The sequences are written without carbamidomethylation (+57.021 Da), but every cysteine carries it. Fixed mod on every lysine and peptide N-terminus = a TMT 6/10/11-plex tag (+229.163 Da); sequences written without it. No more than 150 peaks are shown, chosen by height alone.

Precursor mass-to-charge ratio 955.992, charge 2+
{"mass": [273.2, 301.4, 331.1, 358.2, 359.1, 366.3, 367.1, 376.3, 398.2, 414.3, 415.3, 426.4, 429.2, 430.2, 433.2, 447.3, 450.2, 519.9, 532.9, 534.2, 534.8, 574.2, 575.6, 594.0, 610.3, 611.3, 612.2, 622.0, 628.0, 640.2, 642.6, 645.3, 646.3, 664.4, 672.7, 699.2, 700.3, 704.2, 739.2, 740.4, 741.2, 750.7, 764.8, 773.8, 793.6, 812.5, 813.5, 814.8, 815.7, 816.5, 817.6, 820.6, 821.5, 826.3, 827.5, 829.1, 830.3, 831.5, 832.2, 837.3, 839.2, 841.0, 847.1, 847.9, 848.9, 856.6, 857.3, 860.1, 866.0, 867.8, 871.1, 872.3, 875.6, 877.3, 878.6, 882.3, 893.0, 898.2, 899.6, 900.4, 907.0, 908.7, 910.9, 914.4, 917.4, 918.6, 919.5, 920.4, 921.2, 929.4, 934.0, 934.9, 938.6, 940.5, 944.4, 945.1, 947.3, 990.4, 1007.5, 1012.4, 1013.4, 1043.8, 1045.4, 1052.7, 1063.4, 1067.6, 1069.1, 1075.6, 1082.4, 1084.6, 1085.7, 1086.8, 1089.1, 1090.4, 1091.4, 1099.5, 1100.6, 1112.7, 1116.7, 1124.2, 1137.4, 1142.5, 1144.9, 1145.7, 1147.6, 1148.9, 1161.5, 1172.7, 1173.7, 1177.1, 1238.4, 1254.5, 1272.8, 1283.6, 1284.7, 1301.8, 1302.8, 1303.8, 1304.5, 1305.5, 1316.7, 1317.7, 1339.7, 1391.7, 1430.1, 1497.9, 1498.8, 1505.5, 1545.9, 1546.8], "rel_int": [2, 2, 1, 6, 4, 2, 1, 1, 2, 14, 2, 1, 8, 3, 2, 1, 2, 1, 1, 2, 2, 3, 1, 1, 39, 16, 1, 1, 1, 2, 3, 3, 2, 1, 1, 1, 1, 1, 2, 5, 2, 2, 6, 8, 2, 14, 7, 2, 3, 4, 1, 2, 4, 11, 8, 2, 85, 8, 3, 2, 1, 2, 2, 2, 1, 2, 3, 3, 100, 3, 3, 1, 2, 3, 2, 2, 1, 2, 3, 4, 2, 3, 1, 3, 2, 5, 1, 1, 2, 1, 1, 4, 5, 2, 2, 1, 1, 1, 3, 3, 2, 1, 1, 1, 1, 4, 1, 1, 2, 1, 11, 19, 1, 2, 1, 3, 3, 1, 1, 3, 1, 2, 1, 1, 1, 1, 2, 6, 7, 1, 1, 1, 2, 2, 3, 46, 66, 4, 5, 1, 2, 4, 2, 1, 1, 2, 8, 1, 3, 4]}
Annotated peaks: b1+ at 301.4 | b2+ at 414.3 | b2+ iso1 at 415.3 | y5+ at 610.3 | y5+ iso1 at 611.3 | b6+ at 812.5 | b6+ iso1 at 813.5 | y7+ at 826.3 | b7+ at 899.6 | y8+ at 1012.4 | y8+ iso1 at 1013.4 | b8-H2O+ at 1067.6 | b8+ at 1085.7 | y9+ at 1099.5 | y9+ iso1 at 1100.6 | b9+ at 1172.7 | b10+ at 1301.8 | b12+ at 1545.9 | b12+ iso1 at 1546.8
Likeliest peptide: AIPETASWSEPFIAY
Assignment confidence: 0.99
Calculated monoisotopic mass: 1909.9665 Da | Cleavages seen: 8 of 14 | Species: Paratrimastix pyriformis | Precursor neutral mass: 1909.969 Da | Termini: one end was not made by the enzyme | Order not fixed by the main ion series: P3-A6, P11-F12, I13-Y15

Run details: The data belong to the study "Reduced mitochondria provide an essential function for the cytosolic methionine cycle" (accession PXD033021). Species sampled: Paratrimastix pyriformis. Proteolysis was carried out with trypsin. Data were collected with CID fragmentation on Orbitrap Fusion. Low-resolution MS/MS; allow 0.5 m/z on fragment masses.